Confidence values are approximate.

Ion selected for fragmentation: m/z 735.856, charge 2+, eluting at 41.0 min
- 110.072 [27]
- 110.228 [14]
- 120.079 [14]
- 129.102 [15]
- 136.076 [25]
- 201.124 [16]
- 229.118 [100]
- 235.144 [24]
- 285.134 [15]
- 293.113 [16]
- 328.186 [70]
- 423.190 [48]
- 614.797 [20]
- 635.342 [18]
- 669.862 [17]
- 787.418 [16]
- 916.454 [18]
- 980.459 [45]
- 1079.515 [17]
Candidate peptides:
1. IDVYETDIVM[+15.9949]EK (confidence 0.90)
Elemental formula: C64H103N13O24S; Monoisotopic mass: 1469.6960 Da; Explained intensity: 72%; Bonds covered: 5 of 11; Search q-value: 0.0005
Explained peaks: b2 229.118, b3 328.186, y3 423.190, y8 980.459, immonium Y 136.076, y5 635.342, y8-CH4SO 916.454, a2 201.124, internal-YE 293.113, y7-CH4SO 787.418, y1-H2O 129.102

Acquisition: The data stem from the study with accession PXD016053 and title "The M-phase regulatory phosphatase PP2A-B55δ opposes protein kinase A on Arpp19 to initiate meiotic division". Sample source (organism): Xenopus laevis. The digesting enzyme was trypsin. Source instrument: Q Exactive Plus.